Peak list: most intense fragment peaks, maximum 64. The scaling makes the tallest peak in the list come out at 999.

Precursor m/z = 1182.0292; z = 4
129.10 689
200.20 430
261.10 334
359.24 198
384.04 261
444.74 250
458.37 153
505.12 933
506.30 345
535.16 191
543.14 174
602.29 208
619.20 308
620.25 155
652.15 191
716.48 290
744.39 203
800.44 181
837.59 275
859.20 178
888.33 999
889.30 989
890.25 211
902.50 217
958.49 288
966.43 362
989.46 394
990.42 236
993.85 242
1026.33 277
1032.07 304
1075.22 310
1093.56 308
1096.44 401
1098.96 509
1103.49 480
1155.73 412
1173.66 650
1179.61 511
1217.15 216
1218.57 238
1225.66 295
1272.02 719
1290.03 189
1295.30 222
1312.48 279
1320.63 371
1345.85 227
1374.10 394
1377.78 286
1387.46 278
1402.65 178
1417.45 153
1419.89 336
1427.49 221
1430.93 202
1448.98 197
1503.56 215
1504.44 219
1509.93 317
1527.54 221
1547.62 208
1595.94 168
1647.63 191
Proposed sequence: AKPVKQDQYEENNEEEMEEEEKEQEEALESNTPTANPFNK 0.99
Modified residues: none; Molecular formula: C197H302N52O81S; Explained intensity: 47%; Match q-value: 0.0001; Precursor neutral mass: 4724.088 Da; Stretches of unproven order: A1-K2, P3-Q6, Q8-E14, M17-E18, K22-E25, L28-S30, T34-A35, P37-F38, N39-K40
Peak labels:
129.10,y_1-H2O
200.20,b_2
261.10,y_2
384.04,b_7++
444.74,y_8++
505.12,y_4
506.30,y_4 iso1
602.29,y_5-NH3
619.20,y_5
620.25,y_5 iso1
652.15,b_6
837.59,b_14++
888.33,y_8
966.43,b_16++
989.46,y_9
990.42,y_9 iso1
1032.07,b_17++ or b_25+++
1096.44,b_18++
1103.49,y_10
1225.66,b_20++
1290.03,b_21++
1312.48,b_33+++
1320.63,y_33+++
1402.65,a_12
1503.56,y_14
1504.44,y_14 iso1
1547.62,b_25++
1647.63,b_27++

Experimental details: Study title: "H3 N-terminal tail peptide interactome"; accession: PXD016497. Origin (species): Xenopus laevis. The digesting enzyme was trypsin. The spectra come from Orbitrap Fusion, and fragmentation was by HCD. Fragments were measured at unit resolution, so match them within 0.5 m/z.